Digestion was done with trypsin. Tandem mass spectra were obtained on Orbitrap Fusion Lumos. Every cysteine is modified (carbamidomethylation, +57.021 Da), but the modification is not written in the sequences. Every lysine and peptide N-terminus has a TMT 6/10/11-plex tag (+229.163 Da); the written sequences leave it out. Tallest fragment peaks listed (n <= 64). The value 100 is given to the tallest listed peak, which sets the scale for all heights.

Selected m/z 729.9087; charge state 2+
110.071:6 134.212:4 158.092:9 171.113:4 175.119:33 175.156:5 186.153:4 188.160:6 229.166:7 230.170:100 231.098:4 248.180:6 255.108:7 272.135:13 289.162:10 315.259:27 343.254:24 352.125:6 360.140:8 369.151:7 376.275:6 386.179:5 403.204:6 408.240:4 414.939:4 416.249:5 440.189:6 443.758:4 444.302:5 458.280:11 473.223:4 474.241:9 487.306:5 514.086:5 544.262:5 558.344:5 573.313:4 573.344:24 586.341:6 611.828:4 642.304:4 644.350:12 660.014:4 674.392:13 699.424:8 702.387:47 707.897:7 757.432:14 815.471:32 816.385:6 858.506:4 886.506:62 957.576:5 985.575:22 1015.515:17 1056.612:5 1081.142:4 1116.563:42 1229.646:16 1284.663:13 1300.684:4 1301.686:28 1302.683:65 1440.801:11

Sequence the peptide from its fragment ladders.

For the precursor at m/z 729.9087 in charge state 2+, the neutral mass is 1457.803 Da.

y series read C-terminus first; origin at water plus a proton (19.018):
y1 175.119: +156.101 = R
y2 289.162: +114.043 = N
y3 403.204: +114.042 = N
y4 474.241: +71.037 = A
y5 573.313: +99.072 = V
y6 644.350: +71.037 = A
y7 757.432: +113.082 = L/I
y9 1015.515: +258.083 = tentatively E + E
y10 1116.563: +101.048 = T
From the last y ion up to MH+: 342.25 = L/I with the terminal +229.16

b series, N-terminal end first, starting from the mass of a proton (1.007):
b1 343.254: +342.247 = L/I with the terminal +229.16
b2 444.302: +101.048 = T
b3 573.344: +129.042 = E
b4 702.387: +129.043 = E
b5 815.471: +113.084 = L/I
b6 886.506: +71.035 = A
b7 985.575: +99.069 = V
b8 1056.612: +71.037 = A
Interval from the last b ion to the full peptide (MH+ less H2O): 384.19 = an open gap

Matched peptide: LTEELAVANNR. Calculated mass: 1457.804 Da. These steps cannot tell L from I.

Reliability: almost certain, 99%
Fragment ions: 158.092 y1-NH3, 171.113 internal-AV, 175.119 y1, 230.170 tag ion, 231.098 internal-TE, 272.135 y2-NH3, 289.162 y2, 315.259 a1, 343.254 b1, 360.140 internal-TEE, 386.179 y3-NH3, 403.204 y3, 444.302 b2, 473.223 internal-TEEL, 474.241 y4, 573.313 y5, 573.344 b3, 644.350 y6, 674.392 a4, 702.387 b4, 757.432 y7, 815.471 b5, 886.506 b6, 957.576 a7, 985.575 b7, 1015.515 y9, 1056.612 b8, 1116.563 y10